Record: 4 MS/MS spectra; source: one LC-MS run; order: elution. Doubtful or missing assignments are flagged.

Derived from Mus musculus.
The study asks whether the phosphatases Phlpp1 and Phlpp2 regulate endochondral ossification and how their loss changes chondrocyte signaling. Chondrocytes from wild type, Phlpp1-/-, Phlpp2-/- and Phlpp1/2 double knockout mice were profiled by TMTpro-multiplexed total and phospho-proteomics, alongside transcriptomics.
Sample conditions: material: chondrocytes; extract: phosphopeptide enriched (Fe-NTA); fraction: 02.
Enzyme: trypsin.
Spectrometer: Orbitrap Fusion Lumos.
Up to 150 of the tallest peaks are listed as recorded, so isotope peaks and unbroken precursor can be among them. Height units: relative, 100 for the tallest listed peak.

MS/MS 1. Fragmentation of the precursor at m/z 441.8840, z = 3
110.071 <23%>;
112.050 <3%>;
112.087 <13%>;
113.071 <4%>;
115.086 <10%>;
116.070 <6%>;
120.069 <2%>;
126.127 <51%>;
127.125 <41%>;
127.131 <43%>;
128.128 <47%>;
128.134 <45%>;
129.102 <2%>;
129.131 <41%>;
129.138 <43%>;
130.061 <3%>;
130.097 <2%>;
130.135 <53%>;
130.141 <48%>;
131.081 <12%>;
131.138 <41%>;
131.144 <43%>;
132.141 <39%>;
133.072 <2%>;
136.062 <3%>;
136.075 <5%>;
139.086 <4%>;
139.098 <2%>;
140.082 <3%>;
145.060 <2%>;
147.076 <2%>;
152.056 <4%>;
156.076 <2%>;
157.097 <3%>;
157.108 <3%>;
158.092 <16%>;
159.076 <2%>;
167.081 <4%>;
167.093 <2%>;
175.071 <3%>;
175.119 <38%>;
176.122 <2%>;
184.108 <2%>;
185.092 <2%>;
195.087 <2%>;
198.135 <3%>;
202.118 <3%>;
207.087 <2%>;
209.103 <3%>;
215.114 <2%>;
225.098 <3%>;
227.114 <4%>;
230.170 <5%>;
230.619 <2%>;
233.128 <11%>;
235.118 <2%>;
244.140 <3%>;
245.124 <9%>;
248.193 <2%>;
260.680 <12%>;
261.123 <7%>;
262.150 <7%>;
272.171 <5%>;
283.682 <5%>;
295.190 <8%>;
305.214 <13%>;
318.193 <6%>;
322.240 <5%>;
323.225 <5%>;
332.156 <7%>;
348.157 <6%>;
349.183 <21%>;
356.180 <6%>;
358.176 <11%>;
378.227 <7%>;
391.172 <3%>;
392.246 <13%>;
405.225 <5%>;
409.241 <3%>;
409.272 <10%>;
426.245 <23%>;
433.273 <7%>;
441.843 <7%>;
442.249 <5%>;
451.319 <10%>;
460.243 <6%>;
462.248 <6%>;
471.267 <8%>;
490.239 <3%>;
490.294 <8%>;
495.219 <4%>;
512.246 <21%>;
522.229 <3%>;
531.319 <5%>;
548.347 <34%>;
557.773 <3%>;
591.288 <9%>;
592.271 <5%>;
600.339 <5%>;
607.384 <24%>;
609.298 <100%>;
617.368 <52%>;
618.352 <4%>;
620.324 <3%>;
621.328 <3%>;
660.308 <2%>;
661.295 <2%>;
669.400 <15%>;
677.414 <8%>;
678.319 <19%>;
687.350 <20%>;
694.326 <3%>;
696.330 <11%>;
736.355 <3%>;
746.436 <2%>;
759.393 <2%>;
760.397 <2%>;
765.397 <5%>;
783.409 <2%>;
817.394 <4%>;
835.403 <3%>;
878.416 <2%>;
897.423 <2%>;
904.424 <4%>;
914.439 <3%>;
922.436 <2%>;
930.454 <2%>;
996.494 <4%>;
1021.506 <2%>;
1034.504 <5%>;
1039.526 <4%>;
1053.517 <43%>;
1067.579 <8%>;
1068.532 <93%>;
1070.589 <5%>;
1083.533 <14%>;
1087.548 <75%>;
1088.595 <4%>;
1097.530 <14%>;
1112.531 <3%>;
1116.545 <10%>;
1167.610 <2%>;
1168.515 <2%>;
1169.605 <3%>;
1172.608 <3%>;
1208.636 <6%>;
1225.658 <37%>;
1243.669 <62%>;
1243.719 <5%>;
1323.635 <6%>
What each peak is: 175.119 y1 +R, 262.150 y2 +S, 349.183 y3 +S, 512.246 y4 +Y, 609.298 y5 +P, 392.246 b1 +[TMTpro]-S, 548.347 b2 +R, 358.176 b3^2+ +S[Phospho], 157.108 y1-H2O, 158.092 y1-NH3, 244.140 y2-H2O, 245.124 y2-NH3, 332.156 y3-NH3, 495.219 y4-NH3, 591.288 y5-H2O, 592.271 y5-NH3, 678.319 y6-H3PO4, 531.319 b2-NH3, 617.368 b3-H3PO4, 687.350 a3, 1323.635 prec, 348.157 PYS internal, 112.087 immonium R-NH3, 136.075 immonium Y, 305.214 cleaved tag, 126.127 reporter, 127.125 reporter, 127.131 reporter, 128.128 reporter, 128.134 reporter, 129.131 reporter, 129.138 reporter, 130.135 reporter, 130.141 reporter, 131.138 reporter, 131.144 reporter, 132.141 reporter, 176.122 y1 13C
Candidate: [TMTpro]-SRS[Phospho]PYSSR (high, 99%)

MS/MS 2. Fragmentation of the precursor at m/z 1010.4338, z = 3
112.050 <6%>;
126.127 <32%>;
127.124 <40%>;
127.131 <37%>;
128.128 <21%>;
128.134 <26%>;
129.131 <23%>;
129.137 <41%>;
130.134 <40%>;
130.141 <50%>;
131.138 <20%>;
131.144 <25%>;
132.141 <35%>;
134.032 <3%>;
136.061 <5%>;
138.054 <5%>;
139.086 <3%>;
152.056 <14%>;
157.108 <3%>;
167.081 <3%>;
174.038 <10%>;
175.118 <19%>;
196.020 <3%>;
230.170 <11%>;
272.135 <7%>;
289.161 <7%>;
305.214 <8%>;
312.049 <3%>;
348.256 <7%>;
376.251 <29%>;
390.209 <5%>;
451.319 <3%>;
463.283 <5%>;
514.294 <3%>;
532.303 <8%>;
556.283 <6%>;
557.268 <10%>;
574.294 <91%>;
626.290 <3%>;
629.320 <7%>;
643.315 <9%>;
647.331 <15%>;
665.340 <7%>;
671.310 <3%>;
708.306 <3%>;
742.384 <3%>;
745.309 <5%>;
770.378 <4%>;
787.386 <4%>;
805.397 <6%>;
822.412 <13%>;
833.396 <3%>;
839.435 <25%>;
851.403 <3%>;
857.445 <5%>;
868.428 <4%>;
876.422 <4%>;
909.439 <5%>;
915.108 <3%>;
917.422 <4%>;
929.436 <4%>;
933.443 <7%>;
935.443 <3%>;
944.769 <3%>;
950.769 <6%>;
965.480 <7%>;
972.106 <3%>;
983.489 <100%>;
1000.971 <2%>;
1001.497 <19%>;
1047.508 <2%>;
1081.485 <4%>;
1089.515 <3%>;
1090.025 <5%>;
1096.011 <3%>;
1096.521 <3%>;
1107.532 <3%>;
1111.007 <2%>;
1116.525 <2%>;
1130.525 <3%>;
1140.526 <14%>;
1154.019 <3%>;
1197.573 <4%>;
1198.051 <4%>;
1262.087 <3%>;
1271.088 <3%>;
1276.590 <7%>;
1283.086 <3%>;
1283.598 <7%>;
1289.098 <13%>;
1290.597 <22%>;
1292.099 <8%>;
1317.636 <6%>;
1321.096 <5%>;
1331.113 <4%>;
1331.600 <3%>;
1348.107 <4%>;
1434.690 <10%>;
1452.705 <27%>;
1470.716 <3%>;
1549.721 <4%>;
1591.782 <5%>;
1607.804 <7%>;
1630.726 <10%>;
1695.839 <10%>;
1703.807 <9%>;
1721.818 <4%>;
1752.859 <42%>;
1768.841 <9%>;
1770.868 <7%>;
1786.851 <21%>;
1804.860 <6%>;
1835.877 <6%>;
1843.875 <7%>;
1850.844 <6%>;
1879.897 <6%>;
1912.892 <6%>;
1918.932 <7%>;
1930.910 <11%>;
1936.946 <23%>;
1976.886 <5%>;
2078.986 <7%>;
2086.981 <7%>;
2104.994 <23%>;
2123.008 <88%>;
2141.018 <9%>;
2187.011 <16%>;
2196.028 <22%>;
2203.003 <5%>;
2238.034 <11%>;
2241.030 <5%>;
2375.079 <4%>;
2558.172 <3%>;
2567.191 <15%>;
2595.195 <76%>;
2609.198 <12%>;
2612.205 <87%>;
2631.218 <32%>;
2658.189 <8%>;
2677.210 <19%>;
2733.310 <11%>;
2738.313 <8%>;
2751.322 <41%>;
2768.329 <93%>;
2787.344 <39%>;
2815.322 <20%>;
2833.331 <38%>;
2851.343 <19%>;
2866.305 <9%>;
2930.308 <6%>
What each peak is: 175.118 y1 +R, 289.161 y2 +N, 390.209 y3 +T, 574.294 y5 +PS, 857.445 y8 +PVS, 376.251 b1 +[TMTpro]-A, 463.283 b2 +S, 745.309 b4 +S[Phospho]D, 157.108 y1-H2O, 272.135 y2-NH3, 556.283 y5-H2O, 557.268 y5-NH3, 643.315 y6-H2O, 742.384 y7-H2O, 839.435 y8-H2O, 983.489 y10-H3PO4, 1197.573 y12-H3PO4, 1452.705 y15-H3PO4, 1695.839 y17-H3PO4, 1000.971 y20-H3PO4^2+, 2187.011 y22-H3PO4, 532.303 b3-H3PO4, 647.331 b4-H3PO4, 833.396 b6-H3PO4, 1549.721 b13-H3PO4, 1850.844 b16-H3PO4, 348.256 a1, 305.214 cleaved tag, 126.127 reporter, 127.124 reporter, 127.131 reporter, 128.128 reporter, 128.134 reporter, 129.131 reporter, 129.137 reporter, 130.134 reporter, 130.141 reporter, 131.138 reporter, 131.144 reporter, 132.141 reporter
Candidate: [TMTpro]-ASS[Phospho]DGEGTM[Oxidation]SRPASVDGS[Phospho]PVSPSTNR (low, 50%); alternatively [TMTpro]-ASS[Phospho]DGEGTM[Oxidation]SRPASVDGSPVS[Phospho]PSTNR (low, 40%)

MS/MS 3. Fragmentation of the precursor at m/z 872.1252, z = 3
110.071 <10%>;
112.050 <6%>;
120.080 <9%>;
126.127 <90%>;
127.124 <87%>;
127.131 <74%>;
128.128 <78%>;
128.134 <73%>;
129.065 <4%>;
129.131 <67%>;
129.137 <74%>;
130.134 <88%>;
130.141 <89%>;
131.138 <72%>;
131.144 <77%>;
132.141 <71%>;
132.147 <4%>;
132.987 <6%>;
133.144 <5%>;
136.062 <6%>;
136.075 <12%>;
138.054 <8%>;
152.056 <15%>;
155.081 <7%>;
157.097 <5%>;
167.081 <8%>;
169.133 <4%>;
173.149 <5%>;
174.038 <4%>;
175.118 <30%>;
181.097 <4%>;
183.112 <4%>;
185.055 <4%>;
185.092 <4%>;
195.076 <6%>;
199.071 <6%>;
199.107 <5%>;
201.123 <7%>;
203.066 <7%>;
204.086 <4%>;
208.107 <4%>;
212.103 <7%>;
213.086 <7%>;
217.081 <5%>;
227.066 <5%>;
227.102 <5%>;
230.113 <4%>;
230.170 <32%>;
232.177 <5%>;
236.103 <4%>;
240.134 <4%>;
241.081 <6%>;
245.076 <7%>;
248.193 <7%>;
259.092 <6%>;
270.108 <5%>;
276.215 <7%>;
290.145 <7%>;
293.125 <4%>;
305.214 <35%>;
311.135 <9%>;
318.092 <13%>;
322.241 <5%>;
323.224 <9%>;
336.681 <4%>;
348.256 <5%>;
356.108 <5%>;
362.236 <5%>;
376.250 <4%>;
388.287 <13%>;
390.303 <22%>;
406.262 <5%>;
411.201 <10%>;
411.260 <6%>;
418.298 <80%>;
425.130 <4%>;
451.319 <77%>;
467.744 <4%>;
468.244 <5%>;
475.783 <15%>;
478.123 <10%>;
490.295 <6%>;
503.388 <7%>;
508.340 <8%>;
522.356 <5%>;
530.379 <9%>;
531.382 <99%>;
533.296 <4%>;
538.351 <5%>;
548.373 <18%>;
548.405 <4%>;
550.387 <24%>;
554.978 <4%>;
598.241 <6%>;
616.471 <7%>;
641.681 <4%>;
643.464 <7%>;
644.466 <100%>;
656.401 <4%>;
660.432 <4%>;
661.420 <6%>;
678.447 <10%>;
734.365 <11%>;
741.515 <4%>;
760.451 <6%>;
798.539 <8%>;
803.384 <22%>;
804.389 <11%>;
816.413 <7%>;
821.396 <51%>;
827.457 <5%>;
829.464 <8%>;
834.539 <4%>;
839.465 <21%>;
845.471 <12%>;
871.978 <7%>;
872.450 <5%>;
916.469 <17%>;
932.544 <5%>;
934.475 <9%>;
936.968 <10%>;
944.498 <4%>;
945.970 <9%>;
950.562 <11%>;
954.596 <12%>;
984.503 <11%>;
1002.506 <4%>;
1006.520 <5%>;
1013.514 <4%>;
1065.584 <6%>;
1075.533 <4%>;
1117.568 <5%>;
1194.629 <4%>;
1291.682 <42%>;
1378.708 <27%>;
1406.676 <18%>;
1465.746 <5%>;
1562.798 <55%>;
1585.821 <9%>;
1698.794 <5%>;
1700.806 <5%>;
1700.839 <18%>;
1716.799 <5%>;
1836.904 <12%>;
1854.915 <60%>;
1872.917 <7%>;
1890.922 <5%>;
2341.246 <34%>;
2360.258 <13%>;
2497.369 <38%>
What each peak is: 175.118 y1 +R, 290.145 y2 +D, 411.260 y4^2+ +VK[TMTpro], 950.562 y5 +E, 475.783 y5^2+, 1065.584 y6 +D, 533.296 y6^2+, 1194.629 y7 +E, 1291.682 y8 +P, 1378.708 y9 +S, 1465.746 y10 +S, 1562.798 y11 +P, 418.298 b1 +[TMTpro]-L, 531.382 b2 +L, 644.466 b3 +L, 741.515 b4 +P, 798.539 b5 +G, 932.544 y5-H2O, 816.413 y12-H3PO4^2+, 1872.917 y15-H3PO4, 936.968 y15-H3PO4^2+, 954.596 b7-H3PO4, 390.303 a1, 503.388 a2, 616.471 a3, 839.465 prec-H3PO4^3+, 661.420 EVK[TMTpro] internal, 305.214 cleaved tag, 126.127 reporter, 127.124 reporter, 127.131 reporter, 128.128 reporter, 128.134 reporter, 129.131 reporter, 129.137 reporter, 130.134 reporter, 130.141 reporter, 131.138 reporter, 131.144 reporter, 132.141 reporter, 132.147 reporter, 133.144 reporter
Candidate: [TMTpro]-LLLPGSS[Phospho]PSSPEDEVK[TMTpro]DR (fairly high, 95%)

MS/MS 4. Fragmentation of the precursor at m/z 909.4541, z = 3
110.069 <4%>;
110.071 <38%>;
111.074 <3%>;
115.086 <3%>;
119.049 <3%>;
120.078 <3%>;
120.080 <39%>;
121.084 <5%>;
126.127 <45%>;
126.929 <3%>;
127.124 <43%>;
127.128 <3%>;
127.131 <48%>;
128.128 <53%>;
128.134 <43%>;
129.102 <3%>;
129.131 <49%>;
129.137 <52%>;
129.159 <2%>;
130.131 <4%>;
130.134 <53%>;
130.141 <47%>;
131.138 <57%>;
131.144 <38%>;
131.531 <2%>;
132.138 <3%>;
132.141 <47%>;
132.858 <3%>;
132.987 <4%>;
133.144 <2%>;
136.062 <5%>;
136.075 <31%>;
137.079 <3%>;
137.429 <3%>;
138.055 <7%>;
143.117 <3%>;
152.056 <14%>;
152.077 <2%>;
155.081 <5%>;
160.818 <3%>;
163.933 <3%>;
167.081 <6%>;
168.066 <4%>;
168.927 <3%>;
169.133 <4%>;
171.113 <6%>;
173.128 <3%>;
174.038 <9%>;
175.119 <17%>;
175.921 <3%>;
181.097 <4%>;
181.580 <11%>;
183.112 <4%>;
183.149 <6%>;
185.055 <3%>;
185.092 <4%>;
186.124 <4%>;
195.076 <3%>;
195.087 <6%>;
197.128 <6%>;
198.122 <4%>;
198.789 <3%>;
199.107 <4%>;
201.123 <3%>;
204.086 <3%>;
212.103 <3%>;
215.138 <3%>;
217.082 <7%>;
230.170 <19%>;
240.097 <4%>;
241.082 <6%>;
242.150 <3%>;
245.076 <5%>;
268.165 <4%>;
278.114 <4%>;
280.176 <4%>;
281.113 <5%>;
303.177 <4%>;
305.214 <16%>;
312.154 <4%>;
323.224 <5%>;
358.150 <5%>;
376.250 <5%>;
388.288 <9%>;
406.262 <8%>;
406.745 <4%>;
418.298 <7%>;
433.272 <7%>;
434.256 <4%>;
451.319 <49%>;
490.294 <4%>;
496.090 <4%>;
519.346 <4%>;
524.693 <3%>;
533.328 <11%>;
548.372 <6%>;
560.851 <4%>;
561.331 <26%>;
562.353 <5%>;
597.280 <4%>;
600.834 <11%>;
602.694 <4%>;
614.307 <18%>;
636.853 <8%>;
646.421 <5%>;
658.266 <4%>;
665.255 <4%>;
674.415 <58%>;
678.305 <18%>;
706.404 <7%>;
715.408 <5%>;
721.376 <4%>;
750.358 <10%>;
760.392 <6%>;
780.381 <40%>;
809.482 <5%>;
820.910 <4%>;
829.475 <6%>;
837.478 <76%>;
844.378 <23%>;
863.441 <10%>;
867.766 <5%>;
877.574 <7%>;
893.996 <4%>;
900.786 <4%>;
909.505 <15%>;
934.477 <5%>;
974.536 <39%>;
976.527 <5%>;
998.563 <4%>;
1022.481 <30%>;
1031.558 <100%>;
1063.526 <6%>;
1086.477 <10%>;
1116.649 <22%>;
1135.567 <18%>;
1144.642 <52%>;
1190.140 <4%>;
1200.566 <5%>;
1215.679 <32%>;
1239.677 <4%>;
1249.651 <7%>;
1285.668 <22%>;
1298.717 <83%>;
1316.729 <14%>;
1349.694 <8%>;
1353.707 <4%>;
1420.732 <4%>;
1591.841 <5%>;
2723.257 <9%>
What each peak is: 175.119 y1 +R, 303.177 y2 +Q, 678.305 y5 +PM[Oxidation]M, 433.272 b1 +[TMTpro]-Q, 490.294 b2 +G, 561.331 b3 +A, 674.415 b4 +I, 837.478 b5 +Y, 974.536 b6 +H, 1031.558 b7 +G, 1144.642 b8 +L, 1215.679 b9 +A, 1316.729 b10 +T, 715.408 b11^2+ +L, 614.307 y5-CH4SO, 844.378 y7-H3PO4, 1086.477 y9-H3PO4, 1298.717 b10-H2O, 706.404 b11-H2O^2+, 646.421 a4, 809.482 a5, 1116.649 a8, 143.117 GL-CO internal, 171.113 GL internal, 195.087 HG internal, 197.128 TL-H2O internal, 215.138 TL internal, 242.150 GAI internal, 358.150 YHG internal, 110.071 immonium H, 136.075 immonium Y, 305.214 cleaved tag, 126.127 reporter, 127.124 reporter, 127.128 reporter, 127.131 reporter, 128.128 reporter, 128.134 reporter, 129.131 reporter, 129.137 reporter, 130.131 reporter, 130.134 reporter, 130.141 reporter, 131.138 reporter, 131.144 reporter, 132.138 reporter, 132.141 reporter, 133.144 reporter, 111.074 immonium H 13C, 137.079 immonium Y 13C
Candidate: [TMTpro]-QGAIYHGLATLLNQPS[Phospho]PM[Oxidation]MQR (low, 55%); alternatively [TMTpro]-QGAIYHGLATLLNQPS[Phospho]PMM[Oxidation]QR (low, 45%)